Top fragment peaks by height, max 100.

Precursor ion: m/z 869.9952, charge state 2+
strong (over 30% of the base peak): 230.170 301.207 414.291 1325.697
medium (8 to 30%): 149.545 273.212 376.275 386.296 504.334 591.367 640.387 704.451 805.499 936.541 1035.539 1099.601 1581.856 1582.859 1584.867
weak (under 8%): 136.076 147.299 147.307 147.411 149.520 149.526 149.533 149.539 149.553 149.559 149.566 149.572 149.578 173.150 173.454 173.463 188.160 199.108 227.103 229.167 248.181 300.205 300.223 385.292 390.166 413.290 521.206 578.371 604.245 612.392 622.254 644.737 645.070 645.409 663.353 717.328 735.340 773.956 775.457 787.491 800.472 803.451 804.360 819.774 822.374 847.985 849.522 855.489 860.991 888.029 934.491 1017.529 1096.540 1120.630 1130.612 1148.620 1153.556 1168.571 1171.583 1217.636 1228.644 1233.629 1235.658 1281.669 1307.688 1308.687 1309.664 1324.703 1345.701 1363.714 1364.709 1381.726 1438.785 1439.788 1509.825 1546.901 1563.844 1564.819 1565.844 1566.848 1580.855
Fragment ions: 376.275 [y1 +K[TMT6plex]], 504.334 [y2 +Q], 591.367 [y3 +S], 704.451 [y4 +I], 805.499 [y5 +T], 936.541 [y6 +M], 1099.601 [y7 +Y], 1228.644 [y8 +E], 1325.697 [y9 +P], 663.353 [y9^2+], 1438.785 [y10 +I], 301.207 [b1 +[TMT6plex]-A], 414.291 [b2 +I], 640.387 [b4 +PE], 803.451 [b5 +Y], 934.491 [b6 +M], 1035.539 [b7 +T], 1148.620 [b8 +I], 1235.658 [b9 +S], 1363.714 [b10 +Q], 787.491 [y5-18], 1307.688 [y9-18], 1017.529 [b7-18], 1130.612 [b8-18], 1217.636 [b9-18], 1345.701 [b10-18], 273.212 [a1], 386.296 [a2], 612.392 [a4], 775.457 [a5], 1120.630 [a8], 860.991 [precursor-18^2+], 199.108 [PE-28 internal], 227.103 [PE internal], 390.166 [PEY internal], 521.206 [PEYM internal], 622.254 [PEYMT internal], 735.340 [PEYMTI internal], 136.076 [Imm-Y], 230.170 [whole tag], 1308.687 [y9-18 13C], 1364.709 [b10 13C], 1439.788 [y10 13C]
Shortlist:
1. [TMT6plex]-AIPEYMTISQK[TMT6plex] (99%)
Molecular formula: C73[13C]8H133N15[15N]2O22S; Error: +1.0 ppm; Explained intensity: 75%; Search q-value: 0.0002; Observed mass: 1737.976 Da; Order taken from the database: none
Probable second peptide in the scan: [TMT6plex]-TDVAIAGAAM[Oxidation]SPATGAMSIATTK[TMT6plex] (3+, m/z 870.80): 578.371 [y3], 800.472 [b6], 849.522 [y6], 1233.629 [b11]

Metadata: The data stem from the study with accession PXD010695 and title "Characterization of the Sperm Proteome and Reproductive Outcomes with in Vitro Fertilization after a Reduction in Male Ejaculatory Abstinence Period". The biological source of the sample is Homo sapiens. Sample conditions: material: sperm from semen; clinical group: normal. The enzyme used for digestion was trypsin. These are HCD spectra acquired on Orbitrap Fusion.